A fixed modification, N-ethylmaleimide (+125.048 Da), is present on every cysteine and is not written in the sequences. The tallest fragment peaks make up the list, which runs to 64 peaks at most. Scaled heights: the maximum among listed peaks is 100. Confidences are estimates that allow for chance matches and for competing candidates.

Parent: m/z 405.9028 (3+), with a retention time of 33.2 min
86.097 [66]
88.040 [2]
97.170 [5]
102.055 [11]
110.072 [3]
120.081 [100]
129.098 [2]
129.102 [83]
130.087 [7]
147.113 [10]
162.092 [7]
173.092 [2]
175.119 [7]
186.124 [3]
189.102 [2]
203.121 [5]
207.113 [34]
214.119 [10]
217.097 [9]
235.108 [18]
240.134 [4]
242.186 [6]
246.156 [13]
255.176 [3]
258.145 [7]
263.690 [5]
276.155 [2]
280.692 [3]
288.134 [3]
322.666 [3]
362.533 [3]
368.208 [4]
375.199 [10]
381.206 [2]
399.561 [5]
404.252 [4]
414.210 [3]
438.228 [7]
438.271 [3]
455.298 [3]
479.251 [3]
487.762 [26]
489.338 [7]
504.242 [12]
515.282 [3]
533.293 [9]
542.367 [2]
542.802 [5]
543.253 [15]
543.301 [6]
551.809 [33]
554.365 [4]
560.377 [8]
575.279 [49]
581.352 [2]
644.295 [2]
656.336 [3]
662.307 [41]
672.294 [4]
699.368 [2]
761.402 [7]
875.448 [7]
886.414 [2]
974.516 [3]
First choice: IKVNVEEKEK (99%)
Mass error: -0.4 ppm
Explained intensity: 44%
Bonds covered: 9 of 9
Protein match: Huntingtin interacting protein 1 (Hip1, Q8MQJ8)
Location: 465-474
Taxon: Drosophila melanogaster
Neutral mass: 1214.687 Da
Order not shown by the fragments: none
Fragment annotation: 147.113 [y1], 276.155 [y2], 404.252 [y3], 533.293 [y4], 761.402 [y6], 381.206 [y6 2+], 875.448 [y7], 438.228 [y7 2+], 974.516 [y8], 487.762 [y8 2+], 551.809 [y9 2+], 368.208 [y9 3+], 242.186 [b2], 455.298 [b4], 554.365 [b5], 129.102 [y1-H2O], 130.087 [y1-NH3], 258.145 [y2-H2O], 515.282 [y4-H2O], 322.666 [y5-H2O 2+], 479.251 [y8-NH3 2+], 542.802 [y9-H2O 2+], 543.301 [y9-NH3 2+], 438.271 [b4-NH3], 86.097 [imm L/I], 102.055 [imm E]

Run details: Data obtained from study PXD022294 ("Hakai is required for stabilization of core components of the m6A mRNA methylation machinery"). The origin of the sample is Drosophila melanogaster. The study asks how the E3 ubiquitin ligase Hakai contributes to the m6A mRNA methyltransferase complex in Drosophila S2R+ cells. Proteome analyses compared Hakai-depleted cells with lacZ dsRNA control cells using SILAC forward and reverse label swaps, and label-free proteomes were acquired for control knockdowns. Experimental condition: strain: S2R+; material: cells; genotype: control knockdown (lacZ dsRNA). Protease used: trypsin. Note that the data were acquired on Q Exactive Plus with HCD fragmentation.